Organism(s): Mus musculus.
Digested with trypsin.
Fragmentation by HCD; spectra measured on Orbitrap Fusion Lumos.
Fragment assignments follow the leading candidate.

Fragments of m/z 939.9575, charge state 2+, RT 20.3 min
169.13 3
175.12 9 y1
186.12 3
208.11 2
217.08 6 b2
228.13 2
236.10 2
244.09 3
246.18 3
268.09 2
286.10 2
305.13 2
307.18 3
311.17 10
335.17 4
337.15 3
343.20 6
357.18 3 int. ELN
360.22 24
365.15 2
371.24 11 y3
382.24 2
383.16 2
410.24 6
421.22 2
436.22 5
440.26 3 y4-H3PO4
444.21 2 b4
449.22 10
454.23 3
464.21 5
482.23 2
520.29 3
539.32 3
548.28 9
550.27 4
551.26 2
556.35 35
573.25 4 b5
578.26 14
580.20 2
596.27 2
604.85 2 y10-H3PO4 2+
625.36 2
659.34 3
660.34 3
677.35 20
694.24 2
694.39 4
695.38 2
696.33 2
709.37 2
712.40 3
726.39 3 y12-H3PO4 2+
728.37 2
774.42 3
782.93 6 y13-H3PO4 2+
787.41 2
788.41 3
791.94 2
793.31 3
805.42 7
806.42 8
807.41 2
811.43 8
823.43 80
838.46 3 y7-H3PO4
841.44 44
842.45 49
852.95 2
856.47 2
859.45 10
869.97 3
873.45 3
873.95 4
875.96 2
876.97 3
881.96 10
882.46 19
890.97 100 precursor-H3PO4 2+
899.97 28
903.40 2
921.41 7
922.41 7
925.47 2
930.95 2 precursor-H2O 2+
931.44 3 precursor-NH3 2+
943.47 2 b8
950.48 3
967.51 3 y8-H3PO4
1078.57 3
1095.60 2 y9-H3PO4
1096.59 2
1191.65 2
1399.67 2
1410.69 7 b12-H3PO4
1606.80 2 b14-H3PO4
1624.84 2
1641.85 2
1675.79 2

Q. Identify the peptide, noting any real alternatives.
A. SELNEIKENQRS[Phospho]PVR
Match confidence: 99%
Other candidates: none

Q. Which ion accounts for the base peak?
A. The m/z 890.97 peak is precursor-H3PO4 2+, meaning the whole peptide after loss of phosphoric acid.